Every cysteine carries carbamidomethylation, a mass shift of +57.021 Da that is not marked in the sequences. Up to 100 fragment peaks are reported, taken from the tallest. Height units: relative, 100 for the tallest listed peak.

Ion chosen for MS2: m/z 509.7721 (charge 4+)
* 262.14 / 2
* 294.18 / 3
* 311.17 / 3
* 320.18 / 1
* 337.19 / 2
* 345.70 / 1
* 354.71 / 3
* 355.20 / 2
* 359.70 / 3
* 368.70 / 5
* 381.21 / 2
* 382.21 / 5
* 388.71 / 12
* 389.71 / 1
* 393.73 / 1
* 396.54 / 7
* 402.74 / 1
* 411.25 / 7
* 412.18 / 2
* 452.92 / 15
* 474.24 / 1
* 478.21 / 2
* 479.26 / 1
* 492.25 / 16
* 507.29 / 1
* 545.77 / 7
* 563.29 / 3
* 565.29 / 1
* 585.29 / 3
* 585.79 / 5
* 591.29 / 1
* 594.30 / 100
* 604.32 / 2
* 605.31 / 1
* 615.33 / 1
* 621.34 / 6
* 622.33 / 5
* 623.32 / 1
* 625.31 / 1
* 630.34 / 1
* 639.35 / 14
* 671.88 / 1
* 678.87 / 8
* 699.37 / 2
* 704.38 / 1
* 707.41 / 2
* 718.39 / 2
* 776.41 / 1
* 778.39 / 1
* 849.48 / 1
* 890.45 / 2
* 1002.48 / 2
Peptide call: EKPGINPLPAGADGRPAGYR (0.90)
Modified residues: none | Elemental formula: C89H142N28O27 | Calculated mass: 2035.0599 Da | Error: -0.3 ppm | Explained intensity: 69% | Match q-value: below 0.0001 | Taxon: Myxococcus xanthus | Precursor neutral mass: 2035.059 Da | Order not fixed by the main ion series: E1-P3, G4-N6, A10-D13, G14-R15, P16-R20
Peaks accounted for:
mz,ion
563.29,y5+
776.41,y7+
388.71,y7++
545.77,y11++
594.30,y12++
396.54,y12+++
699.37,y14++
355.20,b3+
639.35,b6+
320.18,b6++
368.70,b7++
849.48,b8+
1002.48,y10-NH3+
585.29,y12-H2O++
585.79,y12-NH3++
337.19,b3-H2O+
507.29,b5-H2O+
621.34,b6-H2O+
311.17,b6-H2O++
718.39,b7-H2O+
359.70,b7-H2O++
382.21,PGIN internal
412.18,PAGAD internal
479.26,PGINP internal

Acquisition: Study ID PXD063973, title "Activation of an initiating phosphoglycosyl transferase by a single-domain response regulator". The biological source of the sample is Myxococcus xanthus DK 1622. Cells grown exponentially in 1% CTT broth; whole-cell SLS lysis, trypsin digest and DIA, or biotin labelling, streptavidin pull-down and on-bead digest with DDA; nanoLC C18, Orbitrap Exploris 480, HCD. Sample conditions: strain: DK1622 background; material: cells. Enzyme used for proteolysis: trypsin. The spectra come from Orbitrap Exploris 480, and fragmentation was by HCD.